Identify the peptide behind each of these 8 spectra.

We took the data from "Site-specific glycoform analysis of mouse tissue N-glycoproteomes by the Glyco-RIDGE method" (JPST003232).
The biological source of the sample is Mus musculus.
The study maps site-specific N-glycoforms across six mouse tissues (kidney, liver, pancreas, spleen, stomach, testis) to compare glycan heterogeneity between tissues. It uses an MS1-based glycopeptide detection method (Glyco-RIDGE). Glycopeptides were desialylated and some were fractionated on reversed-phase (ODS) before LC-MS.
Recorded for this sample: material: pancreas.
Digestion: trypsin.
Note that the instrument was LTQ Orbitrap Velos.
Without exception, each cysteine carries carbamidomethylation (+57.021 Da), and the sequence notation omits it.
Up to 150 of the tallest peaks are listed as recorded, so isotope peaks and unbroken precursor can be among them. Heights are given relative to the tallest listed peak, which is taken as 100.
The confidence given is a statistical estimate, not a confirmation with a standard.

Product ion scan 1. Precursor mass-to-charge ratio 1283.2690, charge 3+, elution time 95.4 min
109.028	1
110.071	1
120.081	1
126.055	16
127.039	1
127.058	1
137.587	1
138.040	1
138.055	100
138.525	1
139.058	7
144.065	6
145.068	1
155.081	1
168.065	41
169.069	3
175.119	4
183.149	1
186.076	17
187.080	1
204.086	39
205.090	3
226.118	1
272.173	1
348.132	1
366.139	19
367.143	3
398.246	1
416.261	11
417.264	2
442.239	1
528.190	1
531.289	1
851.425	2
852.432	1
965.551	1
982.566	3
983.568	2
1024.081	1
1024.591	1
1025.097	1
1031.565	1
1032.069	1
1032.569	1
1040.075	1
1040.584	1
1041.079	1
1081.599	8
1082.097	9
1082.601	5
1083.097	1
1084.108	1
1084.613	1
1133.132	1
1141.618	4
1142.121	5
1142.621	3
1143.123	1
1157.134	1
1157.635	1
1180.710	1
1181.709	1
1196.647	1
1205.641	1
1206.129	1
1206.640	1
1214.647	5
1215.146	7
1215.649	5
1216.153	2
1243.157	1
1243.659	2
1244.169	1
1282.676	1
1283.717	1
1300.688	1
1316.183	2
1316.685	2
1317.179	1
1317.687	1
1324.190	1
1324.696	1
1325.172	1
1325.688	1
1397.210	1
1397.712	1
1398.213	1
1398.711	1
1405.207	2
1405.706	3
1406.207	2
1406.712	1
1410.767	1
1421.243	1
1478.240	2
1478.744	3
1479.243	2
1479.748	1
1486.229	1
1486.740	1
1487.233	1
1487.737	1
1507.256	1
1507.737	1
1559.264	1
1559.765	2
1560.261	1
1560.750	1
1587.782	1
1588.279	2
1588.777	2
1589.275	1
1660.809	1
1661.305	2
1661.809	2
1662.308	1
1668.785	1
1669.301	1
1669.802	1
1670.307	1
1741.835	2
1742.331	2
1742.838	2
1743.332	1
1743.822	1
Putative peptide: DAVRN[Glycan:HexNAc4Hex5Fuc1]LTEVVPQLLDQLR
Reliability: 0.90
Intensity explained: 73%; Backbone bonds with an ion: 4 of 17; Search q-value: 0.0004
Peak assignments:
138.055	oxonium HexNAc fragment
139.058	oxonium HexNAc fragment 13C
144.065	oxonium HexNAc fragment
145.068	oxonium HexNAc fragment 13C
168.065	oxonium HexNAc-2H2O
169.069	oxonium HexNAc-2H2O 13C
175.119	y1
186.076	oxonium HexNAc-H2O
187.080	oxonium HexNAc-H2O 13C
204.086	oxonium HexNAc
205.090	oxonium HexNAc 13C
226.118	internal PQ
366.139	oxonium HexHexNAc
367.143	oxonium HexHexNAc 13C
416.261	y3
417.264	y3 13C
982.566	y8
983.568	y8 13C
1040.075	Y0++
1040.584	Y0++ 13C
1041.079	Y0++ 13C2
1141.618	Y1++
1142.121	Y1++ 13C
1142.621	Y1++ 13C2
1143.123	Y1++ 13C3
1180.710	y10
1181.709	y10 13C
1214.647	Y1+Fuc++
1215.146	Y1+Fuc++ 13C
1215.649	Y1+Fuc++ 13C2
1216.153	Y1+Fuc++ 13C3
1316.183	Y2+Fuc++
1316.685	Y2+Fuc++ 13C
1317.179	Y2+Fuc++ 13C2
1317.687	Y2+Fuc++ 13C3
1405.207	Y4++
1405.706	Y4++ 13C
1406.207	Y4++ 13C2
1406.712	Y4++ 13C3

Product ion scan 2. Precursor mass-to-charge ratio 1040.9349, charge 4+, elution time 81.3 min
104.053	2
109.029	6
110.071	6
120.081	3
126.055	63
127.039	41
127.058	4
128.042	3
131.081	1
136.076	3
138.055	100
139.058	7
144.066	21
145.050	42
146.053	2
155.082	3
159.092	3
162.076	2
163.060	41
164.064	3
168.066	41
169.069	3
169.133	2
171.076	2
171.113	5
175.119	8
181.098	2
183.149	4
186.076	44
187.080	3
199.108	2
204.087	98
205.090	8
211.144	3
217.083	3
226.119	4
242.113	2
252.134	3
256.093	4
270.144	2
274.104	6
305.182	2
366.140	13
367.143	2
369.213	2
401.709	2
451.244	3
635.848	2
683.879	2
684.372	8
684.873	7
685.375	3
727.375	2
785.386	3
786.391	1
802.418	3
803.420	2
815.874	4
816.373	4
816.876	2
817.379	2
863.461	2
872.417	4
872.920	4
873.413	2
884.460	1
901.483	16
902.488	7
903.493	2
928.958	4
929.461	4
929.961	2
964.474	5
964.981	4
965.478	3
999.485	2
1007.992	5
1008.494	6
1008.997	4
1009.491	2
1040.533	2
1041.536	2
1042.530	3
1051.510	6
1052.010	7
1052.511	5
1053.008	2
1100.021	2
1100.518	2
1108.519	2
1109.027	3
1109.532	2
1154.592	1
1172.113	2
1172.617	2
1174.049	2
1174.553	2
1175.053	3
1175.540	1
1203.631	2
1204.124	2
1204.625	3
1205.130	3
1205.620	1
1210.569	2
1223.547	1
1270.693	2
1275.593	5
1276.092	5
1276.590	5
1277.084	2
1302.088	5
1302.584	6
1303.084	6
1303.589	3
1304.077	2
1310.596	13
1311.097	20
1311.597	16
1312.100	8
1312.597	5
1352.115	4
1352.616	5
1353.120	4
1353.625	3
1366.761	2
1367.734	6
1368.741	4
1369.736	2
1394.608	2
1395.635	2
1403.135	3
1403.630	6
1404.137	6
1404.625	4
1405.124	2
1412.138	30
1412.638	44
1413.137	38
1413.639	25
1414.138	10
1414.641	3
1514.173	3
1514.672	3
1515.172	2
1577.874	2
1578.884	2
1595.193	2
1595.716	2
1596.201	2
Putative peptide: ASDMN[Glycan:HexNAc2Hex7]SSALISMMHQDVPWGMRR
Reliability: 0.90
Intensity explained: 61%; Backbone bonds with an ion: 10 of 22; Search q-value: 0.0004
Peak assignments:
104.053	imm M
110.071	imm H
131.081	a2
138.055	oxonium HexNAc fragment
139.058	oxonium HexNAc fragment 13C
144.066	oxonium HexNAc fragment
159.092	imm W
168.066	oxonium HexNAc-2H2O
169.069	oxonium HexNAc-2H2O 13C
175.119	y1
186.076	oxonium HexNAc-H2O
187.080	oxonium HexNAc-H2O 13C
204.087	oxonium HexNAc
205.090	oxonium HexNAc 13C
256.093	b3-H2O
274.104	b3
366.140	oxonium HexHexNAc
367.143	oxonium HexHexNAc 13C
401.709	y6++
451.244	y7++
785.386	y6-NH3
786.391	y6-NH3 13C
802.418	y6
803.420	y6 13C
815.874	y13++
816.373	y13++ 13C
816.876	y13++ 13C2
817.379	y13++ 13C3
872.417	y14++
872.920	y14++ 13C
884.460	y7-NH3
901.483	y7
902.488	y7 13C
903.493	y7 13C2
928.958	y15++
929.461	y15++ 13C
929.961	y15++ 13C2
964.474	y16++
964.981	y16++ 13C
965.478	y16++ 13C2
999.485	y8-NH3
1007.992	y17++
1008.494	y17++ 13C
1008.997	y17++ 13C2
1009.491	y17++ 13C3
1051.510	y18++
1052.010	y18++ 13C
1052.511	y18++ 13C2
1053.008	y18++ 13C3
1100.021	y19-NH3++
1100.518	y19-NH3++ 13C
1174.049	y20++
1174.553	y20++ 13C
1175.053	y20++ 13C2
1223.547	b22++
1310.596	Y0++
1311.097	Y0++ 13C
1311.597	Y0++ 13C2
1312.100	Y0++ 13C3
1395.635	y11-NH3
1412.138	Y1++
1412.638	Y1++ 13C
1413.137	Y1++ 13C2
1413.639	Y1++ 13C3

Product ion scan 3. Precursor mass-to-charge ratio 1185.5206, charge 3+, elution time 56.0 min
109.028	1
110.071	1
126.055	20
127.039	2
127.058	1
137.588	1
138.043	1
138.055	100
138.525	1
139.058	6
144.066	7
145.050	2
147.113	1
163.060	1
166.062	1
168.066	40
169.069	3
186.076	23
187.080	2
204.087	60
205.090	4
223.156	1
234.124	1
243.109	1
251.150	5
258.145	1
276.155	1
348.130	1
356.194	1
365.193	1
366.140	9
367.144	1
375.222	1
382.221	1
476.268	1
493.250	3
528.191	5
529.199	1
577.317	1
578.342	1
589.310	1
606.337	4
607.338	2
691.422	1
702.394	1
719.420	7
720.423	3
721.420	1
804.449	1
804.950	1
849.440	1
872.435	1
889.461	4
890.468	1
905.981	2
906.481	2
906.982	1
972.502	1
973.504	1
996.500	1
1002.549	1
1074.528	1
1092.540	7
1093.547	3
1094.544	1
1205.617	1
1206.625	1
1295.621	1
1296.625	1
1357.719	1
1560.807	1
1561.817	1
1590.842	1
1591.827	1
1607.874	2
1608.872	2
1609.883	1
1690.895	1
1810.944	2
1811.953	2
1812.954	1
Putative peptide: LHNQLLPN[Glycan:HexNAc4Hex7]TTTVEK
Reliability: 0.90
Intensity explained: 84%; Backbone bonds with an ion: 5 of 13; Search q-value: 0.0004
Peak assignments:
138.055	oxonium HexNAc fragment
139.058	oxonium HexNAc fragment 13C
144.066	oxonium HexNAc fragment
168.066	oxonium HexNAc-2H2O
169.069	oxonium HexNAc-2H2O 13C
186.076	oxonium HexNAc-H2O
187.080	oxonium HexNAc-H2O 13C
204.087	oxonium HexNAc
205.090	oxonium HexNAc 13C
243.109	internal NQ
251.150	b2
258.145	y2-H2O
356.194	internal NQL
365.193	b3
366.140	oxonium HexHexNAc
367.144	oxonium HexHexNAc 13C
493.250	b4
528.191	oxonium Hex2HexNAc
529.199	oxonium Hex2HexNAc 13C
578.342	a5
606.337	b5
607.338	b5 13C
691.422	a6
702.394	b6-NH3
719.420	b6
720.423	b6 13C
721.420	b6 13C2
872.435	y8-NH3
889.461	y8
890.468	y8 13C
905.981	Y1++
906.481	Y1++ 13C
906.982	Y1++ 13C2
1607.874	Y0
1608.872	Y0 13C
1609.883	Y0 13C2
1810.944	Y1
1811.953	Y1 13C
1812.954	Y1 13C2

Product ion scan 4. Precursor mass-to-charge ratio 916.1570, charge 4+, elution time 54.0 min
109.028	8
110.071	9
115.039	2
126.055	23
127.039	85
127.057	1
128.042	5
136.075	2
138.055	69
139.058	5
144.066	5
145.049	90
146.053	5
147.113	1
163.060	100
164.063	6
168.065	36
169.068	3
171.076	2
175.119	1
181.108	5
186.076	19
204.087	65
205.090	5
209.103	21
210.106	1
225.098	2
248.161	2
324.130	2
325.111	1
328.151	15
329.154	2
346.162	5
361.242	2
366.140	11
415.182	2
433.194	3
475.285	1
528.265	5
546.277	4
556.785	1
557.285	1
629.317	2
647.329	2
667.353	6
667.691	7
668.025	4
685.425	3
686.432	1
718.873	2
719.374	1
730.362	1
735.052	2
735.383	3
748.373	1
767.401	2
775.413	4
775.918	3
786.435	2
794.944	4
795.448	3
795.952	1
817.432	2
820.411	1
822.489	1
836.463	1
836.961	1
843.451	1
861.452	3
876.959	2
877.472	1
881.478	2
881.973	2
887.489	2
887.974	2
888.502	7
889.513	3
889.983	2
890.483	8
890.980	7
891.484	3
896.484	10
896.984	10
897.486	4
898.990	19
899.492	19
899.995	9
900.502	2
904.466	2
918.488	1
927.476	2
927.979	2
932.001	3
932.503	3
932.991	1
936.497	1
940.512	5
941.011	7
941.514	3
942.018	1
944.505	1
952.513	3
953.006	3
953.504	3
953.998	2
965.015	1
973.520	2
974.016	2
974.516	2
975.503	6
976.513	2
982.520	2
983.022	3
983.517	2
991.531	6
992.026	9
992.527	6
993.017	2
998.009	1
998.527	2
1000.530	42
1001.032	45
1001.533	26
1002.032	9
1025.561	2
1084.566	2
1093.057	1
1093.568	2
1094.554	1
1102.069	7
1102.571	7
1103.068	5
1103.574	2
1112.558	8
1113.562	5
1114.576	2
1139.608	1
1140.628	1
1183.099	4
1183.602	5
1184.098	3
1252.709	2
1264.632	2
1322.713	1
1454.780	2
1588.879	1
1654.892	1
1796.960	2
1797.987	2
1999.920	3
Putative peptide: HAHSITTLNHPLN[Glycan:HexNAc2Hex9]LTK
Reliability: 0.90
Intensity explained: 54%; Backbone bonds with an ion: 13 of 15; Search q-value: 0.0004
Peak assignments:
110.071	imm H
138.055	oxonium HexNAc fragment
139.058	oxonium HexNAc fragment 13C
144.066	oxonium HexNAc fragment
147.113	y1
168.065	oxonium HexNAc-2H2O
169.068	oxonium HexNAc-2H2O 13C
181.108	a2
186.076	oxonium HexNAc-H2O
204.087	oxonium HexNAc
205.090	oxonium HexNAc 13C
209.103	b2
210.106	b2 13C
225.098	internal HS
248.161	y2
328.151	b3-H2O
329.154	b3-H2O 13C
346.162	b3
361.242	y3
366.140	oxonium HexHexNAc
415.182	b4-H2O
433.194	b4
475.285	y4
528.265	b5-H2O
546.277	b5
556.785	b10++
557.285	b10++ 13C
629.317	b6-H2O
647.329	b6
667.353	Y1+++
667.691	Y1+++ 13C
668.025	Y1+++ 13C2
685.425	y6
686.432	y6 13C
718.873	b13++
719.374	b13++ 13C
730.362	b7-H2O
735.052	Y2+++
735.383	Y2+++ 13C
748.373	b7
775.413	b14++
775.918	b14++ 13C
786.435	y14-NH3++
794.944	y14++
795.448	y14++ 13C
795.952	y14++ 13C2
817.432	b15-NH3++
822.489	y7
843.451	b8-H2O
861.452	b8
898.990	Y0++
899.492	Y0++ 13C
899.995	Y0++ 13C2
900.502	Y0++ 13C3
975.503	b9
976.513	b9 13C
1000.530	Y1++
1001.032	Y1++ 13C
1001.533	Y1++ 13C2
1002.032	Y1++ 13C3
1084.566	a10
1094.554	b10-H2O
1102.069	Y2++
1102.571	Y2++ 13C
1103.068	Y2++ 13C2
1103.574	Y2++ 13C3
1112.558	b10
1113.562	b10 13C
1114.576	b10 13C2
1183.099	Y3++
1183.602	Y3++ 13C
1184.098	Y3++ 13C2
1588.879	y14
1796.960	Y0

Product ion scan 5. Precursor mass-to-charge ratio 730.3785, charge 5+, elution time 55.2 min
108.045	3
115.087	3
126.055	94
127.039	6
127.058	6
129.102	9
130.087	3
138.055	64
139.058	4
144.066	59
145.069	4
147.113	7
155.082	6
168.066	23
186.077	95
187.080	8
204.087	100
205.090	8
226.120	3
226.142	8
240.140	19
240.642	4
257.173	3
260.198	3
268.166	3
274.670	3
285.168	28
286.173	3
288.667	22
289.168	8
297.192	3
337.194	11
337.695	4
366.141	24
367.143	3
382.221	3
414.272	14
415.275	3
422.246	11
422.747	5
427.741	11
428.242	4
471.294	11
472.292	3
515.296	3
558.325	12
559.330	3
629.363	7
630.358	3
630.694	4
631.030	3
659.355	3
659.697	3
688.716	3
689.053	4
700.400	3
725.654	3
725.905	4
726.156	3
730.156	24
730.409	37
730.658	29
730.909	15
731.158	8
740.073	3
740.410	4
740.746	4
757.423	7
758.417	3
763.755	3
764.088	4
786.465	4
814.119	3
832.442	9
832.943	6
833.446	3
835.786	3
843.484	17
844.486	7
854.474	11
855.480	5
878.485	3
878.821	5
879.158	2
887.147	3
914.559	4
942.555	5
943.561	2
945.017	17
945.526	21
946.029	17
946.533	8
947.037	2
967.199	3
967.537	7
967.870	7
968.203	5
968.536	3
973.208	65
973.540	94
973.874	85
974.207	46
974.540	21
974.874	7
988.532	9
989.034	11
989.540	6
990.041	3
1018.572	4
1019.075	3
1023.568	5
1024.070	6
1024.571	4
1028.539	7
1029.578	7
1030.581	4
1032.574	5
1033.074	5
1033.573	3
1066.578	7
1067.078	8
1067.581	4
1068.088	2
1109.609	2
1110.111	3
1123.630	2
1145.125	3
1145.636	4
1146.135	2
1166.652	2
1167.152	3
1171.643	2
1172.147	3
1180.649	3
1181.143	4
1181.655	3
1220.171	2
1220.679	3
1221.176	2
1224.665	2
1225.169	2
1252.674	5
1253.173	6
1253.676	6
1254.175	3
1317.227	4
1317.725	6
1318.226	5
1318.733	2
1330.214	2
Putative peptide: GARPPPPLGVSPKPRPGLDSSPGAASGPGLK with O-linked sugar of composition HexNAc2Hex2 (+730.264 Da) (unlocalised)
Reliability: 0.90
Peak assignments:
129.102	y1-H2O
130.087	y1-NH3
138.055	oxonium HexNAc fragment
139.058	oxonium HexNAc fragment 13C
144.066	oxonium HexNAc fragment
145.069	oxonium HexNAc fragment 13C
147.113	y1
155.082	internal PG
168.066	oxonium HexNAc-2H2O
186.077	oxonium HexNAc-H2O
187.080	oxonium HexNAc-H2O 13C
204.087	oxonium HexNAc
205.090	oxonium HexNAc 13C
226.120	internal PGA
240.140	b5++
240.642	b5++ 13C
257.173	a3
260.198	y2
268.166	internal PLG
285.168	b3
286.173	b3 13C
288.667	b6++
289.168	b6++ 13C
337.194	b7++
337.695	b7++ 13C
366.141	oxonium HexHexNAc
367.143	oxonium HexHexNAc 13C
382.221	b4
414.272	y4
415.275	y4 13C
422.246	b9++
422.747	b9++ 13C
427.741	y10++
428.242	y10++ 13C
471.294	y5
472.292	y5 13C
515.296	b11++
558.325	y6
559.330	y6 13C
629.363	y7
630.694	b19+++
631.030	b19+++ 13C
659.355	y21+++
688.716	b21+++
689.053	b21+++ 13C
700.400	y8
740.073	b23+++
740.410	b23+++ 13C
740.746	b23+++ 13C2
757.423	y9
763.755	b24+++
764.088	b24+++ 13C
786.465	b8
832.442	y18++
832.943	y18++ 13C
833.446	y18++ 13C2
843.484	b9
844.486	b9 13C
854.474	y10
855.480	y10 13C
878.485	y28+++
878.821	y28+++ 13C
879.158	y28+++ 13C2
914.559	a10
942.555	b10
943.561	b10 13C
945.017	y20++
945.526	y20++ 13C
946.029	y20++ 13C2
946.533	y20++ 13C3
973.208	Y0+++
973.540	Y0+++ 13C
973.874	Y0+++ 13C2
974.207	Y0+++ 13C3
988.532	y21++
989.034	y21++ 13C
989.540	y21++ 13C2
990.041	y21++ 13C3
1023.568	b21-H2O++
1024.070	b21-H2O++ 13C
1024.571	b21-H2O++ 13C2
1028.539	y12
1029.578	b11
1030.581	b11 13C
1032.574	b21++
1033.074	b21++ 13C
1033.573	b21++ 13C2
1066.578	y23++
1067.078	y23++ 13C
1067.581	y23++ 13C2
1068.088	y23++ 13C3
1109.609	b23++
1110.111	b23++ 13C
1145.125	b24++
1145.636	b24++ 13C
1146.135	b24++ 13C2
1171.643	y25++
1172.147	y25++ 13C
1180.649	b25++
1181.143	b25++ 13C
1181.655	b25++ 13C2
1220.171	y26++
1220.679	y26++ 13C
1221.176	y26++ 13C2
1252.674	b27++
1253.173	b27++ 13C
1253.676	b27++ 13C2
1254.175	b27++ 13C3
1317.227	y28++
1317.725	y28++ 13C
1318.226	y28++ 13C2
1318.733	y28++ 13C3

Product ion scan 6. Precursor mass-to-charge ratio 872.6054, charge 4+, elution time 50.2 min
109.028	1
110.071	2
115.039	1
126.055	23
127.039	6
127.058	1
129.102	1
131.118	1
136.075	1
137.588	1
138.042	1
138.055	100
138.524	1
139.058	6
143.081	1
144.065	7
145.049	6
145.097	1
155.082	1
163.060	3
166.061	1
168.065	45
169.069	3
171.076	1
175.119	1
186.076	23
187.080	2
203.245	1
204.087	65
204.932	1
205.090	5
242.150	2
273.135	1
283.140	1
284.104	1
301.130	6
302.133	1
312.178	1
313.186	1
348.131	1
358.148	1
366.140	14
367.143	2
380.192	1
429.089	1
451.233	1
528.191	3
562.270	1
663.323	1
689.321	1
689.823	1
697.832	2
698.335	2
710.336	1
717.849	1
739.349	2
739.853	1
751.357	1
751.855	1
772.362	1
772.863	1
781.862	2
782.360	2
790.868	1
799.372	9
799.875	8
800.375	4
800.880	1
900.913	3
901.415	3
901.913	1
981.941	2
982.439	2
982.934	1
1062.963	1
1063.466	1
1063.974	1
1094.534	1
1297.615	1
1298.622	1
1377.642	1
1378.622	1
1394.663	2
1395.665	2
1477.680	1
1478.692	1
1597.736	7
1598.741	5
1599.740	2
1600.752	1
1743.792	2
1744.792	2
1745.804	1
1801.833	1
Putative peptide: YHGFLN[Glycan:HexNAc4Hex7Fuc1]TSYHR
Reliability: 0.90
Intensity explained: 81%; Backbone bonds with an ion: 3 of 10; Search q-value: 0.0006
Peak assignments:
110.071	imm H
138.055	oxonium HexNAc fragment
139.058	oxonium HexNAc fragment 13C
144.065	oxonium HexNAc fragment
168.065	oxonium HexNAc-2H2O
169.069	oxonium HexNAc-2H2O 13C
175.119	y1
186.076	oxonium HexNAc-H2O
187.080	oxonium HexNAc-H2O 13C
204.087	oxonium HexNAc
205.090	oxonium HexNAc 13C
301.130	b2
302.133	b2 13C
358.148	b3
366.140	oxonium HexHexNAc
367.143	oxonium HexHexNAc 13C
528.191	oxonium Hex2HexNAc
697.832	Y0++
698.335	Y0++ 13C
799.372	Y1++
799.875	Y1++ 13C
800.375	Y1++ 13C2
800.880	Y1++ 13C3
900.913	Y2++
901.415	Y2++ 13C
901.913	Y2++ 13C2
981.941	Y3++
982.439	Y3++ 13C
982.934	Y3++ 13C2
1062.963	Y4++
1063.466	Y4++ 13C
1063.974	Y4++ 13C2
1394.663	Y0
1395.665	Y0 13C
1597.736	Y1
1598.741	Y1 13C
1599.740	Y1 13C2
1600.752	Y1 13C3
1743.792	Y1+Fuc
1744.792	Y1+Fuc 13C
1745.804	Y1+Fuc 13C2

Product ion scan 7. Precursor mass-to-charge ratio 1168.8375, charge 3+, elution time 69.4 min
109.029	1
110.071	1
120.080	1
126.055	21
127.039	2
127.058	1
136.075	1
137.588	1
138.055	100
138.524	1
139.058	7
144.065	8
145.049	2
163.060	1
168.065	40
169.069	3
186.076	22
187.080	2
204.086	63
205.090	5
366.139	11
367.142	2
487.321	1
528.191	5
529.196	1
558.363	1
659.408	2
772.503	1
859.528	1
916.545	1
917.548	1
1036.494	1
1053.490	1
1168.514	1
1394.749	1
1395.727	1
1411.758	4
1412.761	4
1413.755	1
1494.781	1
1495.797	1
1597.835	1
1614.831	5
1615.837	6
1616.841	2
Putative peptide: AFYNGSLTAQIVK, glycosylated (about 2093 Da of glycan, composition uncertain)
Reliability: 0.90
Peak assignments:
138.055	oxonium HexNAc fragment
139.058	oxonium HexNAc fragment 13C
144.065	oxonium HexNAc fragment
168.065	oxonium HexNAc-2H2O
169.069	oxonium HexNAc-2H2O 13C
186.076	oxonium HexNAc-H2O
187.080	oxonium HexNAc-H2O 13C
204.086	oxonium HexNAc
205.090	oxonium HexNAc 13C
366.139	oxonium HexHexNAc
367.142	oxonium HexHexNAc 13C
487.321	y4
528.191	oxonium Hex2HexNAc
529.196	oxonium Hex2HexNAc 13C
558.363	y5
659.408	y6
916.545	y9
917.548	y9 13C
1411.758	Y0
1412.761	Y0 13C
1413.755	Y0 13C2
1614.831	Y1
1615.837	Y1 13C
1616.841	Y1 13C2

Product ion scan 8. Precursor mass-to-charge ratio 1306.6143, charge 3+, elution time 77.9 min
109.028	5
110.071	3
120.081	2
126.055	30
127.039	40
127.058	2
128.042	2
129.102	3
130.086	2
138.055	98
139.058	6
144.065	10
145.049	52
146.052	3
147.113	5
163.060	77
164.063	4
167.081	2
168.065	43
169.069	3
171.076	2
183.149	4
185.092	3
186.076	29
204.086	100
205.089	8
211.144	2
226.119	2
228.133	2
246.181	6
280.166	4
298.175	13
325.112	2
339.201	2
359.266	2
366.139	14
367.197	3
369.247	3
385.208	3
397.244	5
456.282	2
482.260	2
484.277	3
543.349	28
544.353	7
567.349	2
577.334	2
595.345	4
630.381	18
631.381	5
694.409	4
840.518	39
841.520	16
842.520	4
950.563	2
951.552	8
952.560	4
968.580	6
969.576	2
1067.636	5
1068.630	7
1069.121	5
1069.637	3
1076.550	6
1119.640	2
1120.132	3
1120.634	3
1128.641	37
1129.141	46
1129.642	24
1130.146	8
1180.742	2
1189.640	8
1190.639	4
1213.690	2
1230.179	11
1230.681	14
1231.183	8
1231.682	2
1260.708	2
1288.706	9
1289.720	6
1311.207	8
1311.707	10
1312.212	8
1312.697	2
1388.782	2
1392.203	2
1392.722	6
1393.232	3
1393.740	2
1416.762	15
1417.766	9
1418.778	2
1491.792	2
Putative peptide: SRTN[Glycan:HexNAc2Hex9]LTSLLVQPISPSLVK
Reliability: 0.90
Intensity explained: 67%; Backbone bonds with an ion: 8 of 18; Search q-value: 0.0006
Peak assignments:
129.102	y1-H2O
130.086	y1-NH3
138.055	oxonium HexNAc fragment
139.058	oxonium HexNAc fragment 13C
144.065	oxonium HexNAc fragment
147.113	y1
167.081	internal SP-H2O
168.065	oxonium HexNAc-2H2O
169.069	oxonium HexNAc-2H2O 13C
183.149	internal PI-CO
185.092	internal SP
186.076	oxonium HexNAc-H2O
204.086	oxonium HexNAc
205.089	oxonium HexNAc 13C
211.144	internal PI
226.119	internal QP
228.133	internal NL
246.181	y2
280.166	internal PIS-H2O
298.175	internal PIS
339.201	internal QPI
359.266	y3
366.139	oxonium HexHexNAc
385.208	internal ISPS
397.244	internal PSLV
482.260	internal PISPS
543.349	y5
544.353	y5 13C
595.345	internal PISPSL
630.381	y6
631.381	y6 13C
840.518	y8
841.520	y8 13C
842.520	y8 13C2
950.563	y9-H2O
951.552	y9-NH3
952.560	y9-NH3 13C
968.580	y9
969.576	y9 13C
1067.636	y10
1128.641	Y1++
1129.141	Y1++ 13C
1129.642	Y1++ 13C2
1130.146	Y1++ 13C3
1213.690	b11
1230.179	Y2++
1230.681	Y2++ 13C
1231.183	Y2++ 13C2
1231.682	Y2++ 13C3
1311.207	Y3++
1311.707	Y3++ 13C
1312.212	Y3++ 13C2